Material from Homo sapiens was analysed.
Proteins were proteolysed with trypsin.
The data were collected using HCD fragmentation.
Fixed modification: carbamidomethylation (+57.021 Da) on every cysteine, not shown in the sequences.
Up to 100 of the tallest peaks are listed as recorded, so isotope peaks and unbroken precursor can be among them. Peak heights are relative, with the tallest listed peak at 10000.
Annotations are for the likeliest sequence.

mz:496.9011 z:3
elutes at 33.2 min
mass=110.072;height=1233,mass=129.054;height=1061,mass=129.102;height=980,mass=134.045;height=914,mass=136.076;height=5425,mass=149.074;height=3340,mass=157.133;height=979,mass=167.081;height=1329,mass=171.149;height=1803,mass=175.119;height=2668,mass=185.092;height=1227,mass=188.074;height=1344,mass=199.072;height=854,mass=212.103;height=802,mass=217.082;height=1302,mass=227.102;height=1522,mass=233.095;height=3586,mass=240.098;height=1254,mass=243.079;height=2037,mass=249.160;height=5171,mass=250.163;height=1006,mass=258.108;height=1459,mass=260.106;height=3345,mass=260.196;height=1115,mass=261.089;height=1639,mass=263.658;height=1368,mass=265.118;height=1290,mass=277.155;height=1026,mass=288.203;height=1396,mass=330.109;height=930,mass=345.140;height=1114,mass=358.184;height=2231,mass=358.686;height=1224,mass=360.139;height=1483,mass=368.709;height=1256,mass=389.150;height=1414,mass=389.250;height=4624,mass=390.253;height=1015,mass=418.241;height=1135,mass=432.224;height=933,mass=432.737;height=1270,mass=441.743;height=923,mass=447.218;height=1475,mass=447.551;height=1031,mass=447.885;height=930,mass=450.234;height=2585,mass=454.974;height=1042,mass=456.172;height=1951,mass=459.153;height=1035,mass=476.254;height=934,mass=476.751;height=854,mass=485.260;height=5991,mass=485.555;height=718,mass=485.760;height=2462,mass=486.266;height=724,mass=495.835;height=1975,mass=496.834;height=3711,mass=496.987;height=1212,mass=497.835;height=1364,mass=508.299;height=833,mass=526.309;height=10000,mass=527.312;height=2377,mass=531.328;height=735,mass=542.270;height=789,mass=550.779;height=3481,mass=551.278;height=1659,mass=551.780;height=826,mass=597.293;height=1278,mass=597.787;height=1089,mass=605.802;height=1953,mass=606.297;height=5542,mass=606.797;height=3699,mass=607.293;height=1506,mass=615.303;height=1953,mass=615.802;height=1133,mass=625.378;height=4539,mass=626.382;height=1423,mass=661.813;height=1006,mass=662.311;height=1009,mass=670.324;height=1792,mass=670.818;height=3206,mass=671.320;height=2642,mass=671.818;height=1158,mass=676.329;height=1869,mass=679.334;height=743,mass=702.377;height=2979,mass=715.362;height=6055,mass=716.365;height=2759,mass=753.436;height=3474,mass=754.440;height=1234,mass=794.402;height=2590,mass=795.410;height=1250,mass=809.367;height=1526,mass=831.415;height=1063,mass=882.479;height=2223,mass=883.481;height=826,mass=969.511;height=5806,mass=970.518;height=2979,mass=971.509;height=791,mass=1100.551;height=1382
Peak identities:
175.119,y1 +R
288.203,y2 +L
389.250,y3 +T
526.309,y4 +H
263.658,y4(2+)
625.378,y5 +V
753.436,y6 +Q
882.479,y7 +E
441.743,y7(2+)
969.511,y8 +S
485.260,y8(2+)
1100.551,y9 +M
550.779,y9(2+)
615.303,y10(2+) +Q(+0.98)
679.334,y11(2+) +Q
260.106,b2 +MQ
389.150,b3 +Q(+0.98)
508.299,y4-H2O
368.709,y6-NH3(2+)
432.737,y7-H2O(2+)
476.254,y8-H2O(2+)
542.270,y9-NH3(2+)
606.297,y10-H2O(2+)
670.324,y11-H2O(2+)
670.818,y11-NH3(2+)
243.079,b2-NH3
199.072,int SE-H2O
217.082,int SE
233.095,int Q(+0.98)M-CO
258.108,int QQ(+0.98)
261.089,int Q(+0.98)M
345.140,int SEQ
110.072,imm(H)
390.253,y3 M+1
476.751,y8-H2O(2+) M+1
485.760,y8(2+) M+1
486.266,y8(2+) M+2
527.312,y4 M+1
551.278,y9(2+) M+1
551.780,y9(2+) M+2
606.797,y10-H2O(2+) M+1
615.802,y10(2+) M+1
626.382,y5 M+1
671.320,y11-NH3(2+) M+1
671.818,y11-NH3(2+) M+2
754.440,y6 M+1
883.481,y7 M+1
970.518,y8 M+1
Plausible peptides:
1) MQQ(+0.98)MSEQVHTLR, probability 0.98
Modifications: deamidation on Q3 | Elemental formula: C60H101N19O21S2 | Monoisotopic mass: 1487.6861 Da | Protein: Golgin subfamily A member 2 (GOLGA2, Q08379) | Location: 411-422 | Taxon: Homo sapiens | Observed mass: 1487.681 Da | Residues whose order the peaks leave open: none